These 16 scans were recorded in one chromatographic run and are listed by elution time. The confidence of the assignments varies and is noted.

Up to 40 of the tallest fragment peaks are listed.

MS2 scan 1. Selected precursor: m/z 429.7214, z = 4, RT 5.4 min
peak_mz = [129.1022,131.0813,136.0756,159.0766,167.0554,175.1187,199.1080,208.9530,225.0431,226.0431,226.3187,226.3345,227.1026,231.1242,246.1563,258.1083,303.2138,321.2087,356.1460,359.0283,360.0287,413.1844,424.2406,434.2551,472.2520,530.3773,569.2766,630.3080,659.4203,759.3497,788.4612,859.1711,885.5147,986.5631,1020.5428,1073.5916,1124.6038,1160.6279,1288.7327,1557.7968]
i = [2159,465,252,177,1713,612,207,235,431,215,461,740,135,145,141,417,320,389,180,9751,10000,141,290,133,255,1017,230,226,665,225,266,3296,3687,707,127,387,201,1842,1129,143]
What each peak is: 175.1187 (y1 +R); 246.1563 (y2 +A); 472.2520 (y4 +PE); 1557.7968 (y14); 159.0766 (b2 +SA); 131.0813 (a2)
Plausible peptides:
1. SAAESNKQKN(+0.98)GKPEAR (prob. 50%)
2. SAAESN(+0.98)KQKNGKPEAR (prob. 10%)

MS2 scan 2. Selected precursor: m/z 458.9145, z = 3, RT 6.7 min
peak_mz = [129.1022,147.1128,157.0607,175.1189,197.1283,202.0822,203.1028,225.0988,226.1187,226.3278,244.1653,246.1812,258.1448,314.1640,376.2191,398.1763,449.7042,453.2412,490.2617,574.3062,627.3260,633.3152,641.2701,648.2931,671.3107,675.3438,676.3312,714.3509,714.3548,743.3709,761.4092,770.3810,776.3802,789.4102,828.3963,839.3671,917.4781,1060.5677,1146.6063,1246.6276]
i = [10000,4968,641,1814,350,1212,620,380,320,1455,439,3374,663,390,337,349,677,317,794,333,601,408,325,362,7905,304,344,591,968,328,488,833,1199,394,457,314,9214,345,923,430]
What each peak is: 147.1128 (y1 +K); 776.3802 (y7); 1060.5677 (y10 +GVK); 1246.6276 (y12 +AD); 129.1022 (y1-18); 453.2412 (parent-17(3+))
Plausible peptides:
1. KADGVKPQTN(+0.98)STK (prob. 20%)
2. KADGVKPQ(+0.98)TNSTK (prob. 10%)

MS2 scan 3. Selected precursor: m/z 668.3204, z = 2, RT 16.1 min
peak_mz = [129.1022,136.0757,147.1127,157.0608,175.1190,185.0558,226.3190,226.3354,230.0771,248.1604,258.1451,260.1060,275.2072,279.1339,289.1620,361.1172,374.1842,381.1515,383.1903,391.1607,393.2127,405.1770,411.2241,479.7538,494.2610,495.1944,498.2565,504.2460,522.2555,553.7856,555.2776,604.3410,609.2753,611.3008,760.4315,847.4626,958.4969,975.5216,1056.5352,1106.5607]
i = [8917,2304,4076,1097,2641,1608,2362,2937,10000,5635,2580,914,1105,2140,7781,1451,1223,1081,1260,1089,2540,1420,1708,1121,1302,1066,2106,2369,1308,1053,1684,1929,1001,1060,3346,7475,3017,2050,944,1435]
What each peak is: 147.1127 (y1 +K); 275.2072 (y2 +K); 604.3410 (y5 +NNT); 760.4315 (y7 +GV); 847.4626 (y8 +S); 975.5216 (y9 +Q); 1106.5607 (y10 +M); 553.7856 (y10(2+)); 611.3008 (y11(2+) +N(+0.98)); 230.0771 (b2 +NN(+0.98)); 361.1172 (b3 +M); 129.1022 (y1-18); 958.4969 (y9-17); 479.7538 (y9-17(2+))
Plausible peptides:
1. NN(+0.98)MQSGVNNTKK (prob. 90%)
2. N(+0.98)NMQSGVNNTKK (prob. 5%)
PTMs: deamidation on N2
Protein: NADH dehydrogenase [ubiquinone] iron-sulfur protein 4, mitochondrial (Ndufs4, Q5XIF3)
Protein positions: 85-96

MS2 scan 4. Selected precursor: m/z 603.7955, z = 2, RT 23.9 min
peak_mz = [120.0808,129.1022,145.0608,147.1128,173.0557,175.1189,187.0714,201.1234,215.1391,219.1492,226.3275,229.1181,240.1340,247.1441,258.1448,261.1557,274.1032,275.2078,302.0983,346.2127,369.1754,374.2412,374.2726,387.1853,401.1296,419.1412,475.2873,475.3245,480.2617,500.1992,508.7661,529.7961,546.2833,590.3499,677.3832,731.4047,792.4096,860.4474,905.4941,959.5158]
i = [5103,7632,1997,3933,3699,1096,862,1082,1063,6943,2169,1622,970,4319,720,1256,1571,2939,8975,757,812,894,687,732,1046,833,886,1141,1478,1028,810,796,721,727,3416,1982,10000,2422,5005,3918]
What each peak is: 147.1128 (y1 +K); 275.2078 (y2 +K); 374.2726 (y3 +V); 475.3245 (y4 +T); 590.3499 (y5 +D); 677.3832 (y6 +S); 792.4096 (y7 +D); 905.4941 (y8 +I); 546.2833 (y10(2+) +GE); 173.0557 (b2 +N(+0.98)G); 302.0983 (b3 +E); 129.1022 (y1-18); 508.7661 (y9-18(2+)); 145.0608 (a2); 274.1032 (a3); 187.0714 (internal GE); 201.1234 (internal TV); 229.1181 (internal ID); 419.1412 (internal DSDT)
Plausible peptides:
1. N(+0.98)GEIDSDTVKK (prob. 99%)
PTMs: deamidation on N1
Protein: ATP-dependent 6-phosphofructokinase, platelet type (Pfkp, P47860)
Protein positions: 151-161

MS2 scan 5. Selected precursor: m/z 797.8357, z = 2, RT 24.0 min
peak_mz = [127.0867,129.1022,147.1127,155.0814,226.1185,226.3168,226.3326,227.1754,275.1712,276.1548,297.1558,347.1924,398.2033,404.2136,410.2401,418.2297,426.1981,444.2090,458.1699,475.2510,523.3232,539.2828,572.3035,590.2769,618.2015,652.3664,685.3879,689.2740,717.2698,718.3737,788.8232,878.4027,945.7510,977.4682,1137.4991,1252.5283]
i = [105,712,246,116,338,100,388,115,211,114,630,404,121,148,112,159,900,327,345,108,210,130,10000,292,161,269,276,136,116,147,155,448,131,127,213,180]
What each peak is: 147.1127 (y1 +K); 275.1712 (y3 +GA); 404.2136 (y4 +E); 590.2769 (y6 +GE); 718.3737 (y7 +K); 878.4027 (y8 +C(+57.02)); 977.4682 (y9 +V); 1137.4991 (y10 +C(+57.02)); 1252.5283 (y11 +D); 458.1699 (b4); 618.2015 (b5 +C(+57.02)); 717.2698 (b6 +V); 129.1022 (y1-18); 689.2740 (a6); 788.8232 (parent-18(2+))
Plausible peptides:
1. C(+39.99)AKDC(+57.02)VC(+57.02)KGEEGAK (prob. 70%)

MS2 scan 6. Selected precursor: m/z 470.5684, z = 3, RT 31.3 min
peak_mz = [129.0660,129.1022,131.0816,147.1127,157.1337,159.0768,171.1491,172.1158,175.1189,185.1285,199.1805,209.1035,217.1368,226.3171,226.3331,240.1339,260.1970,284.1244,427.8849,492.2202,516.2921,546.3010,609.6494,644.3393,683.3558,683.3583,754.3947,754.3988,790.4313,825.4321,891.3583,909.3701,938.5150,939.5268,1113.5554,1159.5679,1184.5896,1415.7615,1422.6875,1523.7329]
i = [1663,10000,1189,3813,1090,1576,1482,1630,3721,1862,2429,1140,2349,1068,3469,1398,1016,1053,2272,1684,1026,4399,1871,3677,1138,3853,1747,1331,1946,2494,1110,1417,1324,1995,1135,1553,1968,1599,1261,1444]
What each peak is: 147.1127 (y1 +K); 260.1970 (y2 +L); 790.4313 (y8); 1113.5554 (y11 +DAH); 1184.5896 (y12 +A); 427.8849 (y13(3+) +P); 129.0660 (b2 +GA); 129.1022 (y1-18)
Plausible peptides:
1. GAPADAHGEGSSLLK (prob. 80%)

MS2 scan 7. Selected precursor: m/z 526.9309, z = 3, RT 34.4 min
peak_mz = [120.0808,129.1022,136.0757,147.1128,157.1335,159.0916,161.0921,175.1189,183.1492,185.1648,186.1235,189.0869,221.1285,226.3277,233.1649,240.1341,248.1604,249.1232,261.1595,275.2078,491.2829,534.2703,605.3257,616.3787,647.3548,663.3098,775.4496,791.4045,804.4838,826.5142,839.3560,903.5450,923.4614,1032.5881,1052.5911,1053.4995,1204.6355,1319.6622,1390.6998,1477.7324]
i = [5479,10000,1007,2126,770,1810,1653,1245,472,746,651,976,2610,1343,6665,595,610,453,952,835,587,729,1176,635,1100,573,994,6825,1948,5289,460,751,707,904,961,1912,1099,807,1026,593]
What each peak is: 175.1189 (y1 +R); 534.2703 (y4 +EMV); 647.3548 (y5 +I); 775.4496 (y6 +K); 903.5450 (y7 +K); 1032.5881 (y8 +E); 1204.6355 (y10 +GN(+0.98)); 1319.6622 (y11 +D); 1390.6998 (y12 +A); 1477.7324 (y13 +S); 189.0869 (b2 +TS); 161.0921 (a2)
Plausible peptides:
1. TSADGN(+0.98)EKKIEMVR (prob. 95%)
PTMs: deamidation on N6
Protein: 14-3-3 protein gamma (Ywhag, P61983)
Protein positions: 70-83

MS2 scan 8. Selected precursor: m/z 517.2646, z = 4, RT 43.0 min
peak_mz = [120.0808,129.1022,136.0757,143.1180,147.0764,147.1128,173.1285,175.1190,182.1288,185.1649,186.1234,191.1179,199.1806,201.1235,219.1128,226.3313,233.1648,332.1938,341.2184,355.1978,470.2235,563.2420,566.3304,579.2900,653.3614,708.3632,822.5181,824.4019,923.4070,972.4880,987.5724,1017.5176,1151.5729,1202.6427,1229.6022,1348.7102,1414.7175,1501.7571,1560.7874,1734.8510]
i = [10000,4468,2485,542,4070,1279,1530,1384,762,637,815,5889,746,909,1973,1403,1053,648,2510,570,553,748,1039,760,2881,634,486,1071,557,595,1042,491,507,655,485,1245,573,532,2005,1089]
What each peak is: 147.0764 (y1 +Q); 1348.7102 (y12); 1560.7874 (y14 +PD); 219.1128 (b2 +AF); 332.1938 (b3 +L); 1734.8510 (b16); 191.1179 (a2); 173.1285 (internal LS-28); 186.1234 (internal GK); 201.1235 (internal LS); 120.0808 (F immonium)
Plausible peptides:
1. AFLSSPDHLNRPINGN(+0.98)GKQ (prob. 35%)
2. AFLSSPDHLNRPIN(+0.98)GNGKQ (prob. 25%)

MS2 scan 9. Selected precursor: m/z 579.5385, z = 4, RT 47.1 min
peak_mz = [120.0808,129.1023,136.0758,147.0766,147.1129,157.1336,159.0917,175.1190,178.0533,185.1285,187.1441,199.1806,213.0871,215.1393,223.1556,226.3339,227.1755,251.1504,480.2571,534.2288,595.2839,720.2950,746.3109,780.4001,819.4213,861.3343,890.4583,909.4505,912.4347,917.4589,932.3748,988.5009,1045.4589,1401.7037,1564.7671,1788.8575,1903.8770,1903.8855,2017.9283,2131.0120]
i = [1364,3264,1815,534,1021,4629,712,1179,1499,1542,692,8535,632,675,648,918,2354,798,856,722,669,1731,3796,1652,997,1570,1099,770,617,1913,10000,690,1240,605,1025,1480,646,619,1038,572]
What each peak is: 175.1190 (y1 +R); 480.2571 (y4 +FAS); 595.2839 (y5 +D); 780.4001 (y7 +GK); 917.4589 (y8 +H); 988.5009 (y9 +A); 1401.7037 (y12 +YHL); 1564.7671 (y13 +Y); 1788.8575 (y15 +SH); 1903.8855 (y16 +N(+0.98)); 2017.9283 (y17 +N); 2131.0120 (y18 +L); 185.1285 (b2 +AL); 157.1336 (a2); 120.0808 (F immonium); 136.0758 (Y immonium)
Plausible peptides:
1. ALLNN(+0.98)SHYYHLAHGKDFASR (prob. 55%)
2. ALLN(+0.98)NSHYYHLAHGKDFASR (prob. 40%)
Protein: Dihydrolipoyl dehydrogenase, mitochondrial (Dld, Q6P6R2)
Protein positions: 90-109

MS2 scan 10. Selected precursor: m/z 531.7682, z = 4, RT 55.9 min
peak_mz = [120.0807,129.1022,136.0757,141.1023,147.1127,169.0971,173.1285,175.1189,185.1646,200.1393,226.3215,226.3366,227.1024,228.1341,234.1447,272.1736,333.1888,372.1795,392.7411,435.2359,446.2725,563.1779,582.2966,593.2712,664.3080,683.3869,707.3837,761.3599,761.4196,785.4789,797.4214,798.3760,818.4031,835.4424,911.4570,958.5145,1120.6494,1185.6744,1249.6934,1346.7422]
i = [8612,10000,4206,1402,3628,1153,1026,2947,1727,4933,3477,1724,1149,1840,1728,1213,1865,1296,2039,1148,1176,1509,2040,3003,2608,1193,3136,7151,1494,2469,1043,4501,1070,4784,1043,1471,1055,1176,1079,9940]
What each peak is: 147.1127 (y1 +K); 234.1447 (y2 +S); 1120.6494 (y9); 1249.6934 (y10 +E); 1346.7422 (y11 +P); 563.1779 (b5); 129.1022 (y1-18); 120.0807 (F immonium)
Plausible peptides:
1. M(+15.99)NEDGLTPEQRVDKIFSK as its M+1 isotope (prob. 90%)
PTMs: oxidation on M1
Protein: Visinin-like protein 1 (Vsnl1, P62762)
Protein positions: 140-157

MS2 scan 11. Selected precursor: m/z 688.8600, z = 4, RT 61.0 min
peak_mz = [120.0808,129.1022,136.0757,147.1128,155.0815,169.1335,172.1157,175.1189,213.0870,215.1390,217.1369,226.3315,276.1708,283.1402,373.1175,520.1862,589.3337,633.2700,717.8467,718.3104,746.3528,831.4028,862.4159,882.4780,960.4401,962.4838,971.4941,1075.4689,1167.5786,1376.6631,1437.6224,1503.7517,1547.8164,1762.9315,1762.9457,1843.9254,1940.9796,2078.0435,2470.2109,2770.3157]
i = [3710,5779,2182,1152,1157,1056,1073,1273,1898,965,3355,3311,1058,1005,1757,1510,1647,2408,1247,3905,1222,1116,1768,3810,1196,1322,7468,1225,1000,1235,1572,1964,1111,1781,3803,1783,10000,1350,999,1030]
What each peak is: 147.1128 (y1 +K); 1762.9457 (y15); 129.1022 (y1-18); 217.1369 (a2); 120.0808 (F immonium)
Plausible peptides:
1. MIPC(+57.02)DFLIPVQTQHPIRN(+0.98)GLHHK (prob. 40%)

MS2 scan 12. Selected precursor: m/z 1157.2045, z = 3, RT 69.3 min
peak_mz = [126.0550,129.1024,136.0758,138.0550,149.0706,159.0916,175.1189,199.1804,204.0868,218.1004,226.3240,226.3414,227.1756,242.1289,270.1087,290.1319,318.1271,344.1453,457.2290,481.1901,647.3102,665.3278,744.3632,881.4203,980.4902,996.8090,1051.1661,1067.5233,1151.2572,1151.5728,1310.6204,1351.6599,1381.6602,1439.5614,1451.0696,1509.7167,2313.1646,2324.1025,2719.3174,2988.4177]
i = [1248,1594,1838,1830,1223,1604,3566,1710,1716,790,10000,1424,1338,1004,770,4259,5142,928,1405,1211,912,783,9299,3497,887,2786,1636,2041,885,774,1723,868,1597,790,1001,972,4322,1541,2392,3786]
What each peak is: 175.1189 (y1 +R); 647.3102 (y6); 744.3632 (y7 +P); 881.4203 (y8 +H); 980.4902 (y9 +V); 1067.5233 (y10 +S); 1310.6204 (y12 +GW); 1381.6602 (y13 +A); 1509.7167 (y14 +Q); 2324.1025 (y21); 2719.3174 (y25); 2988.4177 (y28 +PGD); 996.8090 (y28(3+)); 1051.1661 (y29(3+) +Y); 318.1271 (b2 +WM); 481.1901 (b3 +Y); 1351.6599 (y25-17(2+)); 290.1319 (a2); 270.1087 (internal PGD); 136.0758 (Y immonium); 159.0916 (W immonium)
Plausible peptides:
1. WMYPGDGPLQSNDKEQLQAGWSVHPGAQTDR as its M+1 isotope (prob. 90%)
PTMs: none
Protein: Rabphilin-3A (Rph3a, P47709)
Protein positions: 9-39

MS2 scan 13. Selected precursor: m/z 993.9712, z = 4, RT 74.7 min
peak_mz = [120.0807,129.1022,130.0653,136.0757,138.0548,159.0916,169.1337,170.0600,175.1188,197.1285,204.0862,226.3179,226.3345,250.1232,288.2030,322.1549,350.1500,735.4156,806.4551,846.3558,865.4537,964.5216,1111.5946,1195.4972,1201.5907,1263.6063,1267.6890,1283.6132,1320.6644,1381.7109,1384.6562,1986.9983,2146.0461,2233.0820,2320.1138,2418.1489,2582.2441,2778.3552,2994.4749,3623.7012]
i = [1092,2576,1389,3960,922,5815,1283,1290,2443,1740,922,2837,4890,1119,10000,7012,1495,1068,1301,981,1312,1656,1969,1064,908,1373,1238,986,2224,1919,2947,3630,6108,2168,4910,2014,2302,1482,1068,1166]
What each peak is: 175.1188 (y1 +R); 288.2030 (y2 +I); 735.4156 (y6); 806.4551 (y7 +A); 964.5216 (y9 +SA); 1111.5946 (y10 +F); 1267.6890 (y12 +GV); 1381.7109 (y13 +N); 2146.0461 (y19); 2233.0820 (y20 +S); 2320.1138 (y21 +S); 2582.2441 (y23 +YV); 2778.3552 (y25 +PV); 3623.7012 (y33); 350.1500 (b2 +WY); 1195.4972 (b10); 1201.5907 (y22-17(2+)); 322.1549 (a2); 169.1337 (internal PV-28); 197.1285 (internal PV); 120.0807 (F immonium); 136.0757 (Y immonium); 159.0916 (W immonium)
Plausible peptides:
1. WYN(+0.98)GTDNKNTPVYVSSPTWENHNGVFSAAGFKDIR (prob. 60%)
2. WYNGTDN(+0.98)KNTPVYVSSPTWENHNGVFSAAGFKDIR (prob. 10%)
3. WYNGTDNKN(+0.98)TPVYVSSPTWENHNGVFSAAGFKDIR (prob. 10%)

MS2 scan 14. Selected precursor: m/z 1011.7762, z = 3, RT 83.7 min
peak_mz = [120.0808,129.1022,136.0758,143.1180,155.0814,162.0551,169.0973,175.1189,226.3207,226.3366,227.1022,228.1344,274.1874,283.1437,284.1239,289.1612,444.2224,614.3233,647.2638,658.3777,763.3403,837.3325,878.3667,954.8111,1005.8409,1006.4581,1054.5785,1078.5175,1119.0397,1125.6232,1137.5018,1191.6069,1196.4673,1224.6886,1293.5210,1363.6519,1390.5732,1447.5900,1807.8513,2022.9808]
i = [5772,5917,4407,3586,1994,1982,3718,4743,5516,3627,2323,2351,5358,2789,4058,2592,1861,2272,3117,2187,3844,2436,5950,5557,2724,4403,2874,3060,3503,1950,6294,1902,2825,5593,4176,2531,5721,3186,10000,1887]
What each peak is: 175.1189 (y1 +R); 289.1612 (y2 +N); 837.3325 (y7); 1196.4673 (y10 +PMM); 1293.5210 (y11 +P); 647.2638 (y11(2+)); 1390.5732 (y12 +P); 1447.5900 (y13 +G); 120.0808 (F immonium)
Plausible peptides:
1. GAINMGDAFSPAPAGTQGPPPMMGMNMN(+0.98)NR (prob. 30%)
2. GAINMGDAFSPAPAGTQGPPPMMGMN(+0.98)MNNR (prob. 25%)

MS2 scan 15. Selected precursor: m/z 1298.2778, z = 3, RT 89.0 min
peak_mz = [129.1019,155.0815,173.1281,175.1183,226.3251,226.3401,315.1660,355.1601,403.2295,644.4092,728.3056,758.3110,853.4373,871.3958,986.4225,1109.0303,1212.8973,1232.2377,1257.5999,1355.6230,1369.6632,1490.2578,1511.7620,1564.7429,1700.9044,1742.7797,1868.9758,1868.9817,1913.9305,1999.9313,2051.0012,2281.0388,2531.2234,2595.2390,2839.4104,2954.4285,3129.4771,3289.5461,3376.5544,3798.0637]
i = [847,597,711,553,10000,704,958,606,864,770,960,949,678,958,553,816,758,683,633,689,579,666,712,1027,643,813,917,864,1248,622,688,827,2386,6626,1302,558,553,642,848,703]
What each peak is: 403.2295 (y4); 644.4092 (y6 +KL); 1369.6632 (y12); 1913.9305 (y17); 2051.0012 (y18 +H); 2839.4104 (y25); 2954.4285 (y26 +N(+0.98)); 1564.7429 (y28(2+) +SS); 129.1019 (y1-18); 173.1281 (a2)
Plausible peptides:
1. SLGPYSC(+57.02)SSN(+0.98)GPNLFFIHGPNLYC(+57.02)YSSIDKLNAAK (prob. 50%)

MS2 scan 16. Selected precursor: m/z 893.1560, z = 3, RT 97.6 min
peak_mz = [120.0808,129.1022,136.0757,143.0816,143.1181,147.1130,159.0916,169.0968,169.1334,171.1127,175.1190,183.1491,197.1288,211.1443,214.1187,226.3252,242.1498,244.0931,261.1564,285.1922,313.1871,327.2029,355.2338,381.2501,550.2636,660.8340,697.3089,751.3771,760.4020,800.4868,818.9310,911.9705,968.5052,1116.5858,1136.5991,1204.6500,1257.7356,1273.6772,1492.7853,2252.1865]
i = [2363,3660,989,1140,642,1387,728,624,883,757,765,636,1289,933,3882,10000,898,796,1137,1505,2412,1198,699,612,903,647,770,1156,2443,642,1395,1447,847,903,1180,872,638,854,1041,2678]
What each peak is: 147.1130 (y1 +K); 261.1564 (y2 +N); 550.2636 (y5 +SAM); 760.4020 (y7 +PI); 1116.5858 (y10 +GWL); 2252.1865 (y20); 143.0816 (b2 +AA); 214.1187 (b3 +A); 313.1871 (b4 +V); 129.1022 (y1-18); 285.1922 (a4); 242.1498 (internal AAV); 355.2338 (internal AAVL); 381.2501 (internal AVLP); 159.0916 (W immonium)
Plausible peptides:
1. AAAVLPVLDLAQRQN(+0.98)GWLPISAMNK (prob. 80%)

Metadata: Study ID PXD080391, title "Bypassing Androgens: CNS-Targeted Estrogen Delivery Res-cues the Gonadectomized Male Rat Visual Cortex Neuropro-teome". This one is from Rattus norvegicus. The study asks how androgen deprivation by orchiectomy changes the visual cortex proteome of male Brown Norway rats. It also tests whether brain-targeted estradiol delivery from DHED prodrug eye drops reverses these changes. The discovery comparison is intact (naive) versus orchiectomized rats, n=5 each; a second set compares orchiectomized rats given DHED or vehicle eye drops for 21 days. Conditions of this sample: strain: Brown Norway; material: visual cortex; treatment: orchiectomy. Digestion of the proteins employed trypsin. MS instrument: Orbitrap Exploris 480.